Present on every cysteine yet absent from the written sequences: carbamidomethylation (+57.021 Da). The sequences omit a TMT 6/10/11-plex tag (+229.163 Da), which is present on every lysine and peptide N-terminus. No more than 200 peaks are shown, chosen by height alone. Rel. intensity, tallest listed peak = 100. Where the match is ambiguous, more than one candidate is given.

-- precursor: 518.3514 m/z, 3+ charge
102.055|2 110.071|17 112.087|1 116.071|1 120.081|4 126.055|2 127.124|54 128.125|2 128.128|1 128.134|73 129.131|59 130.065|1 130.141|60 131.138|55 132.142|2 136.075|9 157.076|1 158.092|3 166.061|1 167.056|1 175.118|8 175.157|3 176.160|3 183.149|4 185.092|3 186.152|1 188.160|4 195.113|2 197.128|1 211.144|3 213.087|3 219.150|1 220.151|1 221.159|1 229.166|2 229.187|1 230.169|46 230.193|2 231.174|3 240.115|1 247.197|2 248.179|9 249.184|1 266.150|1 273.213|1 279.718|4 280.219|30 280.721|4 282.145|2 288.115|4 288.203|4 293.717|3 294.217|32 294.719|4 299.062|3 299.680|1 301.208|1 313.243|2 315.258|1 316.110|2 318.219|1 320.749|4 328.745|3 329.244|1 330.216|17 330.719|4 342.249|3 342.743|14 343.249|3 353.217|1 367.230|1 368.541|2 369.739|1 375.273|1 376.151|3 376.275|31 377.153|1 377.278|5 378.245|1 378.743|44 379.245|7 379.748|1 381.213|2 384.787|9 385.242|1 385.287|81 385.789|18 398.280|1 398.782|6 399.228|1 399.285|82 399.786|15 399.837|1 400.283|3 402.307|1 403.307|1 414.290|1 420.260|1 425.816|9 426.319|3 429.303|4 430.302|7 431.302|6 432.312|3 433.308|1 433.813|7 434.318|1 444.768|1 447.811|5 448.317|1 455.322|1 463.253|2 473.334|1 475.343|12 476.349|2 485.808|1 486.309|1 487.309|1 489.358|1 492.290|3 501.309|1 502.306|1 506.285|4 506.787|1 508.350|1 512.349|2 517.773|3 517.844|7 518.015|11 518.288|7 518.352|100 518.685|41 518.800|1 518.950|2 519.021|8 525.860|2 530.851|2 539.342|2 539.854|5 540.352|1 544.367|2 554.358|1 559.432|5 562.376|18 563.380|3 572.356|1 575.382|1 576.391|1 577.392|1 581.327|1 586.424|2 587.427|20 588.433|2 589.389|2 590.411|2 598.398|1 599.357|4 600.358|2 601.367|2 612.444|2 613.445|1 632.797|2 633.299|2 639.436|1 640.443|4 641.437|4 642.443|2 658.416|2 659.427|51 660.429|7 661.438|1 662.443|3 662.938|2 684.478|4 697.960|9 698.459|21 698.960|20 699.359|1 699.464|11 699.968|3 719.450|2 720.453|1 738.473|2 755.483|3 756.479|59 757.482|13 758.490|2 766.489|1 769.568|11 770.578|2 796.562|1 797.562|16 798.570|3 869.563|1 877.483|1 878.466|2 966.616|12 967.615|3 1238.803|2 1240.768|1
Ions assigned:
376.275  y_1
475.343  y_2
562.376  y_3
659.427  y_4
330.216  y_4²⁺
756.479  y_5
378.743  y_5²⁺
869.563  y_6
966.616  y_7
587.427  b_1
294.217  b_1²⁺
684.478  b_2
342.743  b_2²⁺
797.562  b_3
399.285  b_3²⁺
447.811  b_4²⁺
539.854  b_6²⁺
589.389  b_7²⁺
544.367  y_3-H2O
738.473  y_5-H2O
369.739  y_5-H2O²⁺
530.851  b_6-H2O²⁺
559.432  a_1
769.568  a_3
512.349  precursor-H2O³⁺
518.352  precursor³⁺
183.149  internal PL-CO
185.092  internal PS
195.113  internal PP
211.144  internal PL
282.145  internal PPS
381.213  internal PPSV
230.169  tag ion
127.124  tag reporter
128.125  tag reporter
128.128  tag reporter
128.134  tag reporter
129.131  tag reporter
130.141  tag reporter
131.138  tag reporter
132.142  tag reporter isotope
231.174  tag ion isotope
294.719  b_1²⁺ isotope
330.719  y_4²⁺ isotope
377.278  y_1 isotope
379.245  y_5²⁺ isotope
379.748  y_5²⁺ 2nd isotope
399.786  b_3²⁺ isotope
448.317  b_4²⁺ isotope
476.349  y_2 isotope
518.685  precursor³⁺ isotope
519.021  precursor³⁺ 2nd isotope
540.352  b_6²⁺ isotope
563.380  y_3 isotope
588.433  b_1 isotope
660.429  y_4 isotope
661.438  y_4 2nd isotope
757.482  y_5 isotope
758.490  y_5 2nd isotope
770.578  a_3 isotope
798.570  b_3 isotope
967.615  y_7 isotope
Suggested sequence: KPLPPSVK
Probability correct: 0.99
Chemical formula: C65[13C]12H132N13[15N]3O16
Precursor mass error: +0.2 ppm
Explained intensity: 67%
Backbone bonds with an ion: 7 of 7
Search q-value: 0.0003
Residues whose order the peaks leave open: none

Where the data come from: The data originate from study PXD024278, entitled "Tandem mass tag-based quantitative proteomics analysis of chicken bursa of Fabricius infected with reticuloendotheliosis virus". Organism: Gallus gallus. Sample conditions: strain: specific-pathogen-free chicken; material: bursa of Fabricius; fraction: 8. Digestion: trypsin. Setup: Q Exactive Plus, HCD.